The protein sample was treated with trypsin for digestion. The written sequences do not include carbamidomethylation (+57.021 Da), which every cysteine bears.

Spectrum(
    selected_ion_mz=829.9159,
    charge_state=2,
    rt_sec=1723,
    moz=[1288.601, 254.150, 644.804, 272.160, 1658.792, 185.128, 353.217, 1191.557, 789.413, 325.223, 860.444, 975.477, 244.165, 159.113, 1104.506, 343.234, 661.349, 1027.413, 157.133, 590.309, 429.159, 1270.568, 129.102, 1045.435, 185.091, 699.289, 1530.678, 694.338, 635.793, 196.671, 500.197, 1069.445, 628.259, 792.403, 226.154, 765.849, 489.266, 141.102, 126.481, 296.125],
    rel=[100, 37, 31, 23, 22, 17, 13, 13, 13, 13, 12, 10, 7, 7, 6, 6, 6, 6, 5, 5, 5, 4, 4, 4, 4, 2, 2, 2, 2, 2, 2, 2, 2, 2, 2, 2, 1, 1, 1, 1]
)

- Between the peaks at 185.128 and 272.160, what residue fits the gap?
  For a gap of 87.032, the match is serine (S), with residue mass 87.032.

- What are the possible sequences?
  LASVPSEDAGAATSSAPK, 0.99

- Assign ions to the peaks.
  129.102	y1-H2O
157.133	a2
185.091	internal-PS
185.128	b2
226.154	y2-H2O
244.165	y2
254.150	b3-H2O
272.160	b3
353.217	b4-H2O
429.159	internal-PSED
489.266	y5
500.197	internal-PSEDA
590.309	y6
635.793	y14-H2O²⁺
644.804	y14²⁺
661.349	y7
694.338	y15²⁺
789.413	y9
860.444	y10
975.477	y11
1104.506	y12
1191.557	y13
1288.601	y14

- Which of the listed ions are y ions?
  y2, y5, y6, y7, y9, y10, y11, y12, y13, y14 and y15.

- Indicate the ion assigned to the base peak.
  The signal at m/z 1288.601 corresponds to y14, namely the last 14 residues (PSEDAGAATSSAPK), charge 1+.

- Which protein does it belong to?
  Coupling of ubiquitin conjugation to ER degradation protein 1 (SMACR_00879, A0A8S8ZJG1), residues 151 to 168.

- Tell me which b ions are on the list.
  b2 and b3.